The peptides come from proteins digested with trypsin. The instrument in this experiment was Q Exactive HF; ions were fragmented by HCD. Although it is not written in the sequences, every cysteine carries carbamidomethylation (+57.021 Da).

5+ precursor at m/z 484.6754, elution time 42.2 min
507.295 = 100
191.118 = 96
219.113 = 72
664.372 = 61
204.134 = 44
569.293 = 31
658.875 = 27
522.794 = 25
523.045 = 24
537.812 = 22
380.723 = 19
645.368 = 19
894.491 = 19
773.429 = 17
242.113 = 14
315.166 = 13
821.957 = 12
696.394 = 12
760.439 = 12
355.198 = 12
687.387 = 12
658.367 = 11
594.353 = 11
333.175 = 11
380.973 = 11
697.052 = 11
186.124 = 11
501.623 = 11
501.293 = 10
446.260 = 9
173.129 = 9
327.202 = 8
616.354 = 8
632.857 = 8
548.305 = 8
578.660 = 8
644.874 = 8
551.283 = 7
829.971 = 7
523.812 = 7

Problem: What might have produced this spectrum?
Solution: AFLPGSLVDVRPVRDTLHLEGK, 99%

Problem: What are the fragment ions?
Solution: y13(3+) at 507.295, a2 at 191.118, b2 at 219.113, y18(3+) at 664.372, y2 at 204.134, internal PGSLVD at 569.293, y17(3+) at 645.368, internal PGS at 242.113, y3-18 at 315.166, y13(2+) at 760.439, internal LPGS at 355.198, y3 at 333.175, y2-18 at 186.124, y4 at 446.260, y16(3+) at 616.354, y11(2+) at 632.857, y15(3+) at 578.660

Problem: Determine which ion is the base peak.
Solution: The ion at m/z 507.295 is y13(3+), corresponding to the last 13 residues (VRPVRDTLHLEGK), charge 3+.

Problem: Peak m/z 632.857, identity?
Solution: The m/z 632.857 peak is y11(2+), meaning the last 11 residues (PVRDTLHLEGK), charge 2+.